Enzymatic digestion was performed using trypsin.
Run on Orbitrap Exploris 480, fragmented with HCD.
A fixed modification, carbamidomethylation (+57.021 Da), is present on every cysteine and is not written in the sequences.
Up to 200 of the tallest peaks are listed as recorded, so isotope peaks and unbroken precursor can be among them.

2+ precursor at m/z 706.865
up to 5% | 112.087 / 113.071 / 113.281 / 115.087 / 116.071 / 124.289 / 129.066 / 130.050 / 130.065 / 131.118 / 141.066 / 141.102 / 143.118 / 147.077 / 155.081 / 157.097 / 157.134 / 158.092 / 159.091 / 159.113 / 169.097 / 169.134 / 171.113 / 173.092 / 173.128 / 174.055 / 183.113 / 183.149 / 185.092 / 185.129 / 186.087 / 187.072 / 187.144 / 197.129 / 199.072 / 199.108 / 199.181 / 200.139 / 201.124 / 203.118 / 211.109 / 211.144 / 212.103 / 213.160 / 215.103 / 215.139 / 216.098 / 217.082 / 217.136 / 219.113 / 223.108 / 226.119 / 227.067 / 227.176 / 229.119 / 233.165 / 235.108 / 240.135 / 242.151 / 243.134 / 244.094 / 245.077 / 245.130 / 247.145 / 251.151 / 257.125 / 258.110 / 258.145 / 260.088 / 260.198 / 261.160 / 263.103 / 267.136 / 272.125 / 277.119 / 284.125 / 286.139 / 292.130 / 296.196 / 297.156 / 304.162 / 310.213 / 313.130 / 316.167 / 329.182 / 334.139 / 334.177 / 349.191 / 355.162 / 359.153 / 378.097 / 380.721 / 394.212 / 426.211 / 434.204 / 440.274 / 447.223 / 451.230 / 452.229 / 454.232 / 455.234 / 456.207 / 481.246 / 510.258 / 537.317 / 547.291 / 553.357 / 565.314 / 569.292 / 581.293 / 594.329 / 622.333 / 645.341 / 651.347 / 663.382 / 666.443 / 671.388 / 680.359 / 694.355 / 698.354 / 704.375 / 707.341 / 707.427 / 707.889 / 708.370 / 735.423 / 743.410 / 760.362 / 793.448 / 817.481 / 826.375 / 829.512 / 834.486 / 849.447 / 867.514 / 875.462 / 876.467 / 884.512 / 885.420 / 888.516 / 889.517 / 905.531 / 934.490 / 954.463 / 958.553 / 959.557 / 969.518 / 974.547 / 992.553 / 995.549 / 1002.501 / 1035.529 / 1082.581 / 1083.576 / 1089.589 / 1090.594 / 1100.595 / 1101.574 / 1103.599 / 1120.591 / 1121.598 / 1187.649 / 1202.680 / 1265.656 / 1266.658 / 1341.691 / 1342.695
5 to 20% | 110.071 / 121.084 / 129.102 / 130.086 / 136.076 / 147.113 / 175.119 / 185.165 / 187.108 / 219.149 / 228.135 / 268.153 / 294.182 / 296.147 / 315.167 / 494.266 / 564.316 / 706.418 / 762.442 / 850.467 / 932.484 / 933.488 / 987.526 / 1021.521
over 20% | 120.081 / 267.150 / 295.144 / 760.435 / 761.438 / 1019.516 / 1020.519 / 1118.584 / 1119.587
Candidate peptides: {"FFVSGDPVLFER": 0.99}
Modified residues: none | Formula: C68H97N15O18 | Bonds covered: 11 of 11 | Precursor neutral mass: 1411.715 Da | Order taken from the database: none
Marked peaks:
y1: 175.119
y2: 304.162
y3: 451.230
y4: 564.316
y5: 663.382
y6: 760.435
y6²⁺: 380.721
y7: 875.462
y8: 932.484
y9: 1019.516
y9²⁺: 510.258
y10: 1118.584
y11: 1265.656
b2: 295.144
b3: 394.212
b4: 481.246
y1-NH3: 158.092
y3-NH3: 434.204
y4-NH3: 547.291
y6-NH3: 743.410
a2: 267.150
precursor-NH3²⁺: 698.354
internal VS-CO: 159.113
internal VS-H2O: 169.097
internal PV-CO: 169.134
internal VL-CO: 185.165
internal VS: 187.108
internal PV: 197.129
internal VL: 213.160
internal FV-CO: 219.149
internal LF-CO: 233.165
internal FV: 247.145
internal SGD: 260.088
internal LF: 261.160
internal FE: 277.119
internal PVL: 310.213
internal FVS-H2O: 316.167
internal FVS: 334.177
internal VSGD: 359.153
immonium R-NH3: 112.087
immonium F: 120.081
immonium F+i: 121.084
a2+i: 268.153
b2+i: 296.147
y3+i: 452.229
y4+i: 565.314
y6+i: 761.438
y6+2i: 762.442
y7+i: 876.467
y8+i: 933.488
y8+2i: 934.490
y9+i: 1020.519
y9+2i: 1021.521
y10+i: 1119.587
y10+2i: 1120.591
y10+3i: 1121.598
y11+i: 1266.658